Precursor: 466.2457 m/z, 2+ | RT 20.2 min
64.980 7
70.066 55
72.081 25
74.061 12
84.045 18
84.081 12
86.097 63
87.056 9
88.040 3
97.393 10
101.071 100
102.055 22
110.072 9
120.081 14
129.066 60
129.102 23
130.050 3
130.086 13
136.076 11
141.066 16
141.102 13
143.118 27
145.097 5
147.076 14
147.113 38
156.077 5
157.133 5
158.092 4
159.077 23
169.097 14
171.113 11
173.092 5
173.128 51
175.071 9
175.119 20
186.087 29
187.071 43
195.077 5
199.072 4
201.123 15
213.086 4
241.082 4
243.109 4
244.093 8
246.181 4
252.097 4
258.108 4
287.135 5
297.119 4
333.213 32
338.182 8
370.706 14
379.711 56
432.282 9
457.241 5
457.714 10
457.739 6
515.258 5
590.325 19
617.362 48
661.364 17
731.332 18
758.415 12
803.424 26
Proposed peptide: GAGEGQVSVK
Reliability: 0.99
Elemental formula: C38H66N12O15; Calculated mass: 930.4771 Da; Precursor mass error: -0.2 ppm; Explained intensity: 42%; Backbone bonds with an ion: 7 of 9; Source protein: Calponin-homology (CH) domain-containing protein (PLOB_00019241, A0ABN8RDG1); Taxon: Porites lobata; Precursor neutral mass: 930.477 Da; Order not shown by the fragments: G1-A2, G5-Q6
Peak annotations: 101.071: a2, 129.066: b2, 617.362: y6, 147.113: y1, 333.213: y3, 186.087: b3, 803.424: y8, 72.081: imm(V), 129.102: y1-H2O, 102.055: imm(E), 84.045: imm(E-H2O), 130.086: y1-NH3, 84.081: imm(K-NH3), 432.282: y4, 244.093: int GEG, 457.241: prec-H2O^2, 246.181: y2, 258.108: int AGE, 158.092: a3, 297.119: b4-H2O

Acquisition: Source organism: Porites lobata. The sample: material: coral fragment; extract: host S9 post-mitochondrial protein fraction, tryptic digest. Proteins were cut into peptides with trypsin. Recorded with HCD fragmentation (instrument: Q Exactive).